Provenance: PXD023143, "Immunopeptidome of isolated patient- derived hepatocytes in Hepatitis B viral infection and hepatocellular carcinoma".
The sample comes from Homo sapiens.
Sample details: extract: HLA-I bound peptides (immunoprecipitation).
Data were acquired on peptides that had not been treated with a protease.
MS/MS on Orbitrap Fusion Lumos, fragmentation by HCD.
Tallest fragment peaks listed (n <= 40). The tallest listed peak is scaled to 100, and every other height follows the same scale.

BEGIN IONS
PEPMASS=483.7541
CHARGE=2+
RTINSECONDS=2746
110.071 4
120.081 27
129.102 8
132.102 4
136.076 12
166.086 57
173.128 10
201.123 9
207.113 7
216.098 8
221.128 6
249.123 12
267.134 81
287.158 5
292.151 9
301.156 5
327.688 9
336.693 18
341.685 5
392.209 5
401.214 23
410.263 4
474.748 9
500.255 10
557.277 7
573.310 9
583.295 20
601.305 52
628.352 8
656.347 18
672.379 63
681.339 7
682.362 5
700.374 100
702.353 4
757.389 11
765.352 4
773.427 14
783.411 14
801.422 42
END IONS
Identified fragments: F immonium 120.081, y(1) 166.086, int TV-CO 173.128, int TV 201.123, y(2)-H2O 249.123, y(2) 267.134, b(6)-H2O++ 292.151, b(6)++ 301.156, b(7)-H2O++ 341.685, b(8)-H2O++ 392.209, b(8)++ 401.214, parent-H2O++ 474.748, b(5) 500.255, a(6) 573.310, b(6)-H2O 583.295, b(6) 601.305, a(7) 672.379, b(7)-H2O 682.362, b(7) 700.374, a(8) 773.427, b(8)-H2O 783.411, b(8) 801.422
Best hit: ASRGQTVTF (almost certain)
Modified residues: none | Chemical formula: C41H67N13O14 | Monoisotopic mass: 965.4930 Da | Matched intensity: 80% | Taxon: Homo sapiens | Observed mass: 965.494 Da | Order not shown by the fragments: A1-Q5